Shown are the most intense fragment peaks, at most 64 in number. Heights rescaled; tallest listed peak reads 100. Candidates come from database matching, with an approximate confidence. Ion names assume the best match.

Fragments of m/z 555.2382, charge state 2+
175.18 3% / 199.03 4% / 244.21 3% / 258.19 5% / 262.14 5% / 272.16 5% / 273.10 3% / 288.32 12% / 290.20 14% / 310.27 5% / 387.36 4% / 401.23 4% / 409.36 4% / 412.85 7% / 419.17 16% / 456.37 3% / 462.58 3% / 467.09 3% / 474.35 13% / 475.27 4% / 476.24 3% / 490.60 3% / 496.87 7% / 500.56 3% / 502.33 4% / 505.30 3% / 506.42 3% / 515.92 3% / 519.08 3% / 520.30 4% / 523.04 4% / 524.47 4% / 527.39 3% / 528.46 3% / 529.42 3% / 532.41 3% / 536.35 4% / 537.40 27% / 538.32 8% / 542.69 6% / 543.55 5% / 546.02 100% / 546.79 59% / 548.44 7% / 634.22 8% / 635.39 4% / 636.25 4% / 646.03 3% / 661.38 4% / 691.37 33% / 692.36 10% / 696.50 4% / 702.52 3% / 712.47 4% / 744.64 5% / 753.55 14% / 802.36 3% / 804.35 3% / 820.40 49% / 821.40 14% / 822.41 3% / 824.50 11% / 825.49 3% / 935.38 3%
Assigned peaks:
y1: 175.18
y2: 288.32
y3: 387.36
y4: 474.35
y5: 634.22
y6: 691.37
y7: 820.40
b2: 290.20
b3: 419.17
b4: 476.24
b5: 636.25
b8: 935.38
y4-H2O: 456.37
y7-H2O: 802.36
b2-H2O: 272.16
b3-H2O: 401.23
b7-H2O: 804.35
a2: 262.14
prec-H2O++: 546.02
y5 isotope: 635.39
y6 isotope: 692.36
y7 isotope: 821.40
Top candidate: C(+57.02)EEGC(+57.02)SVLR
P(correct): 0.99
Mods: carbamidomethylation on C1 and carbamidomethylation on C5; Calculated mass: 1108.4641 Da; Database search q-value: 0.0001; Observed mass: 1108.462 Da; Residues the ladder does not order: C1-E2

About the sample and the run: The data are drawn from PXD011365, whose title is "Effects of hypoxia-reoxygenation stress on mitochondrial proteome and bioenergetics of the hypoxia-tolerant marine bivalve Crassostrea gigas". The biological source of the sample is Magallana gigas. Cleaved with trypsin. Fragment masses are of low resolution, good to about 0.5 m/z.